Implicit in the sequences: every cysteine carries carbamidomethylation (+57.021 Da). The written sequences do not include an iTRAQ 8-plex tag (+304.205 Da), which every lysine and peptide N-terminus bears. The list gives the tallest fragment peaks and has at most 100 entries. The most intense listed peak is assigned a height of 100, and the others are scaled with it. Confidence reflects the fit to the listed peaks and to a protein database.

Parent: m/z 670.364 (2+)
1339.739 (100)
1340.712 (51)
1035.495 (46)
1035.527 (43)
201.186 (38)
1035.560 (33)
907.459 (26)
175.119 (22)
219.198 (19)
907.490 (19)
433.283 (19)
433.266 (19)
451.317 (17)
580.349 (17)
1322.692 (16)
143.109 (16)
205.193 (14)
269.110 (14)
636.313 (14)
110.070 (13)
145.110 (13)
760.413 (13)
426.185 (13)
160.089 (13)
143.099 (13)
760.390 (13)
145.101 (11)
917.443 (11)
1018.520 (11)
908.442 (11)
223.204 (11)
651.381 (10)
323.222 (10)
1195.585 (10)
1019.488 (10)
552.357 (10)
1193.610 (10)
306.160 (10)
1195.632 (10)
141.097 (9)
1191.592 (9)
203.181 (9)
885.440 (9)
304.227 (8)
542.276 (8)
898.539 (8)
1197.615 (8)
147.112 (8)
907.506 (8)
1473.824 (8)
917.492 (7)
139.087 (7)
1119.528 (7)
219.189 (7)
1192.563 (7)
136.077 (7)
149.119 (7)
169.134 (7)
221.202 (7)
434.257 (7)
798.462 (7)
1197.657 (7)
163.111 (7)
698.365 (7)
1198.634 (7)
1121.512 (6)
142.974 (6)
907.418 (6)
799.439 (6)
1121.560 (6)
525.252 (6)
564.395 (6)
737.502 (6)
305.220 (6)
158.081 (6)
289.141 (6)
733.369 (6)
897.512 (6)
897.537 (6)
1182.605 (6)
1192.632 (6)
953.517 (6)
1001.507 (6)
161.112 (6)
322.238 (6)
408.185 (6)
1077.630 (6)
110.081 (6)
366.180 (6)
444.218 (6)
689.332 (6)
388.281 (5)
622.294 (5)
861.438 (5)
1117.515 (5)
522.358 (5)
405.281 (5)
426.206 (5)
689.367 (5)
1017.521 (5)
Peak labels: y1 = 175.119; y2 = 306.160; y4 = 542.276; y5 = 689.367; y6 = 760.390; y7 = 907.459; b1 = 433.266; b2 = 580.349; b3 = 651.381; b5 = 897.512; y3-NH3 = 426.185; y4-NH3 = 525.252; a1 = 405.281; imm. H = 110.070
Candidates, best first:
#1 QFAFVHMR (prob. 0.90)
Modified residues: only the fixed ones; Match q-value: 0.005; From protein: RRM domain-containing protein (RBM14, A0ABI8ARP5); Residues whose order the peaks leave open: none

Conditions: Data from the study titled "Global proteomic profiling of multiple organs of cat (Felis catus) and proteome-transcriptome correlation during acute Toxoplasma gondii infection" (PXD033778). Sample organism: Felis catus. Recorded for this sample: time: 7 days post-infection. Enzyme used for proteolysis: trypsin. Instrument = TripleTOF 5600.